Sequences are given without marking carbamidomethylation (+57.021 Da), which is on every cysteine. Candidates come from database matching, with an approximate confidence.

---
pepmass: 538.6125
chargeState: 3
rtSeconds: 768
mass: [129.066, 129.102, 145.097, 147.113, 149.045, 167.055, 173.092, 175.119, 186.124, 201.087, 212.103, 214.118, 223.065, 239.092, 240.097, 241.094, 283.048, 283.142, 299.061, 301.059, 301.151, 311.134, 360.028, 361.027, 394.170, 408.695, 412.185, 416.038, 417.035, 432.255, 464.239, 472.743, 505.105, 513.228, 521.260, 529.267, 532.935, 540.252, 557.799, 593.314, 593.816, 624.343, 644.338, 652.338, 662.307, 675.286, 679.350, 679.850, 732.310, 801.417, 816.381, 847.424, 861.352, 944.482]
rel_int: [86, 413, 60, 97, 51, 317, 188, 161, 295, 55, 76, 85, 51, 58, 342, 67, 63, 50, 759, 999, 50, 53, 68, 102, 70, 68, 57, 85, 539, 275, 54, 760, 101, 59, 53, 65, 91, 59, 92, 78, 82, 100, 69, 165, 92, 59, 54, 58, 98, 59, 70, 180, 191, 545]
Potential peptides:
- QQATAGIPGKDDERK (99%)
PTMs: none | Mass error: -0.8 ppm | Bonds covered: 8 of 14 | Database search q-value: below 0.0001 | Taxon: Nasonia vitripennis
Peak labels: y1-18 (129.102); y1 (147.113); b2-17 (240.097); internal QAT-18 (283.142); internal QAT (301.151); b3-17 (311.134); b4-17 (412.185); y3 (432.255); y8(2+) (472.743); internal PGKDD (513.228); y4-18 (529.267); p-17(3+) (532.935); y10(2+) (557.799); y11(2+) (593.314); y11(2+) isotope (593.816); b7-18 (652.338); y5 (662.307); y13(2+) (679.350); y13(2+) isotope (679.850); y7 (847.424); y8 (944.482)

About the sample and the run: Taxon: Nasonia vitripennis. Enzymatic digestion was performed using trypsin. Data were collected on Q Exactive HF.